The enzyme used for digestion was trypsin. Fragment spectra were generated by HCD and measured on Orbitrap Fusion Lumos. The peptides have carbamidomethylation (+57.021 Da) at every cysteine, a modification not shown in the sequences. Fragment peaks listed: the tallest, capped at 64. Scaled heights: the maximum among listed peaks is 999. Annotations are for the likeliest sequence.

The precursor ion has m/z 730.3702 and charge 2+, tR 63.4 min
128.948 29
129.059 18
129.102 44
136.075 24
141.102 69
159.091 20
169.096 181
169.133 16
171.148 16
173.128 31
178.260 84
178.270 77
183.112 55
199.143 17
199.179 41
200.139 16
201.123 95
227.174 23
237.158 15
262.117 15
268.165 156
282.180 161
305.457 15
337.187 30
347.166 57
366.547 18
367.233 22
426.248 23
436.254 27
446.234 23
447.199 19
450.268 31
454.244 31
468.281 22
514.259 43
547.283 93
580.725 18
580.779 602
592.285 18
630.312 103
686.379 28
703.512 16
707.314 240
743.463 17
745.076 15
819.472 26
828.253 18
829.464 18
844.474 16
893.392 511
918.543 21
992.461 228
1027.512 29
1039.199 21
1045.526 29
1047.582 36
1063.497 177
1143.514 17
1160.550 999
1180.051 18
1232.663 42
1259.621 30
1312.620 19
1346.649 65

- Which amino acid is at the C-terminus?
  Aspartate (D).

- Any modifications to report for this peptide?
  No, there is none to report.

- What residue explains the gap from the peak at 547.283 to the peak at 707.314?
  A residue mass of 160.031, that of cysteine (C) with carbamidomethylation, matches the observed gap of 160.031.

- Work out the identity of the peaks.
  141.102 -> int. PA-CO, 159.091 -> immonium W, 169.096 -> int. PA, 173.128 -> a2, 183.112 -> b2-H2O, 201.123 -> b2, 268.165 -> int. VPA, 282.180 -> b3-H2O, 347.166 -> y3, 367.233 -> int. VPAV, 446.234 -> y4, 447.199 -> y7++, 450.268 -> b5-H2O, 454.244 -> int. PAVW, 468.281 -> b5, 547.283 -> y5, 580.779 -> y10++, 630.312 -> y11++, 707.314 -> y6, 893.392 -> y7, 992.461 -> y8, 1063.497 -> y9, 1143.514 -> y10-NH3, 1160.550 -> y10, 1259.621 -> y11, 1346.649 -> y12

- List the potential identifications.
  ISVPAVWCTVGRD - secure, 99%

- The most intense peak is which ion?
  Peak m/z 1160.550 -> y10: the last 10 residues (PAVWCTVGRD), charge 1+.